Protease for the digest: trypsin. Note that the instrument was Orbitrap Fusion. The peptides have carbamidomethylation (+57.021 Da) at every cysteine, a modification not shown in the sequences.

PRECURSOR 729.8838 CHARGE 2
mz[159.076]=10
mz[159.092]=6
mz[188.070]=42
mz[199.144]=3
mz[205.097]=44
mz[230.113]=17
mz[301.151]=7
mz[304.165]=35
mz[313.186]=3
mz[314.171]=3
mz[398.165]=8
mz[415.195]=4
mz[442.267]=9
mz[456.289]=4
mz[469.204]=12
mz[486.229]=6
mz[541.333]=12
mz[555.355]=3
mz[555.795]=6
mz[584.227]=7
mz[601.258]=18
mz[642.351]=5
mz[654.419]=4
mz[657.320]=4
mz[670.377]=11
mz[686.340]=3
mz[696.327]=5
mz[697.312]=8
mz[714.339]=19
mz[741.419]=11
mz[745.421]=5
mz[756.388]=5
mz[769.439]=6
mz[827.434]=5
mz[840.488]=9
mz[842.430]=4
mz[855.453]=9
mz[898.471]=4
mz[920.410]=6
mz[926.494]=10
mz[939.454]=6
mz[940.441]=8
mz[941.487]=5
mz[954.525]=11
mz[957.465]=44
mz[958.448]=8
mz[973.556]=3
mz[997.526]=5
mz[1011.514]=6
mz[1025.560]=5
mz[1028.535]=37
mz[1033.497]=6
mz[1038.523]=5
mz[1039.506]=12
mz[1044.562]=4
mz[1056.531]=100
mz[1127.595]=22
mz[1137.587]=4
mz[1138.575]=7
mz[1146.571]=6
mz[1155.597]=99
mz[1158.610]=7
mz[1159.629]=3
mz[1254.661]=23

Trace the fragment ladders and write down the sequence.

For the precursor at m/z 729.8838 in charge state 2+, the neutral mass is 1457.753 Da.

y fragments, read from the C-terminus, starting with one water and one proton (19.018):
y1 205.097: +186.079 = W
y2 304.165: +99.068 = V
y? 745.421: +441.256 = a gap that this step does not resolve
y? 1044.562: +299.141 = a gap that this step does not resolve
y? 1158.610: +114.048 = N
What is left from the last y ion to MH+: 300.15 = a gap that this step does not resolve

Reading the b ions from the N-terminus, with a proton (1.007) as the start:
b2 159.076: +158.069 = possibly A + S, or G + T
b3 230.113: +71.037 = A
b4 301.151: +71.038 = A
b5 415.195: +114.044 = N
b6 486.229: +71.034 = A
b7 601.258: +115.029 = D
b8 714.339: +113.081 = L/I
b9 842.430: +128.091 = K
b10 957.465: +115.035 = D
b11 1056.531: +99.066 = V
b12 1155.597: +99.066 = V
b13 1254.661: +99.064 = V
How far from the last b ion to MH+ minus water? 186.09 = W

Together the steps give {158.069}AANADLKDVVVW, with each open stretch written as its mass. Mass does not tell L from I, so L stands for either.

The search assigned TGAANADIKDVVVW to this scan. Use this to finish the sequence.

158.069: TG, 158.069 by calculation
Its calculated mass is 1457.751 Da, and the precursor gives 1457.753.

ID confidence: 0.99
Fragment annotation: 205.097: y1; 304.165: y2; 745.421: y6; 1044.562: y9; 1158.610: y10; 159.076: b2; 230.113: b3; 301.151: b4; 415.195: b5; 486.229: b6; 601.258: b7; 714.339: b8; 842.430: b9; 957.465: b10; 1056.531: b11; 1155.597: b12; 1254.661: b13; 840.488: y7-H2O; 398.165: b5-NH3; 469.204: b6-NH3; 584.227: b7-NH3; 696.327: b8-H2O; 697.312: b8-NH3; 939.454: b10-H2O; 940.441: b10-NH3; 1038.523: b11-H2O; 1039.506: b11-NH3; 1137.587: b12-H2O; 1138.575: b12-NH3; 686.340: a8; 1028.535: a11; 199.144: internal VV; 314.171: internal DVV; 442.267: internal KDVV; 159.092: imm. W